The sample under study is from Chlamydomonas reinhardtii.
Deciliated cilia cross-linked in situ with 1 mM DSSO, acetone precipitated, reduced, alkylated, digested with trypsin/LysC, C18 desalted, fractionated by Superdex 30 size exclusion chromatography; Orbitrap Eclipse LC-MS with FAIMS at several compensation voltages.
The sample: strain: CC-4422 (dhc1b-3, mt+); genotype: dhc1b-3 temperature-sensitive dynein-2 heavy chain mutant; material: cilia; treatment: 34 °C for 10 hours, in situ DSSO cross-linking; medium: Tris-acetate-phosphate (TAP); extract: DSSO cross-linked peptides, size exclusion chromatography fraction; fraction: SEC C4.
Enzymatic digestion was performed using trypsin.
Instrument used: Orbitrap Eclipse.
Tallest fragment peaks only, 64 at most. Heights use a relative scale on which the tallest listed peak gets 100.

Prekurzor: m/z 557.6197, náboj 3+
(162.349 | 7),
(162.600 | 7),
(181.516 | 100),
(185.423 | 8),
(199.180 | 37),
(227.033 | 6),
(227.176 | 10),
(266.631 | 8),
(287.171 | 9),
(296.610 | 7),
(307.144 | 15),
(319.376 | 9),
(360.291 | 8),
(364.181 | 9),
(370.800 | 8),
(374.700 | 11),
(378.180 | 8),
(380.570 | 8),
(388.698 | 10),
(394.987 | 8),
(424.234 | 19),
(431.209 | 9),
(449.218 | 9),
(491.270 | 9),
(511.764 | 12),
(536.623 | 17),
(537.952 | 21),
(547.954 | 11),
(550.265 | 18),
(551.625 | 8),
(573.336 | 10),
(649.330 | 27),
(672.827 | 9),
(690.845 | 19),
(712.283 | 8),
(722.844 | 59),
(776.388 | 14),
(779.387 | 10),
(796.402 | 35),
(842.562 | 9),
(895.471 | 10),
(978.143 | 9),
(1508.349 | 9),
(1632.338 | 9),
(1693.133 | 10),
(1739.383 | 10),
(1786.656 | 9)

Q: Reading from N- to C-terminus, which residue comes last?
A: Lysine, written K.

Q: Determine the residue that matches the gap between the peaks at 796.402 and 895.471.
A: Subtraction gives 99.069, which matches the residue mass of valine (V) (99.068).

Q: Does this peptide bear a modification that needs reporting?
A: Yes: oxidation on M3 and carbamidomethylation on C14.

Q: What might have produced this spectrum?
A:
#1 LLM(+15.99)GHAHVFVTAAC(+57.02)K (very high)

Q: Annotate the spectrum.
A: 199.180: a2, 227.176: b2, 266.631: y5-H2O++, 307.144: y2, 378.180: y3, 388.698: b7++, 431.209: y4-H2O, 449.218: y4, 511.764: b9++, 550.265: y5, 649.330: y6, 690.845: y13-CH4SO++, 722.844: y13++, 776.388: b7, 779.387: y14++, 796.402: y7, 895.471: y8

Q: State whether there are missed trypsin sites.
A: Zero missed sites.

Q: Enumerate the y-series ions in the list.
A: y2, y3, y4, y5, y6, y7, y8, y13 and y14.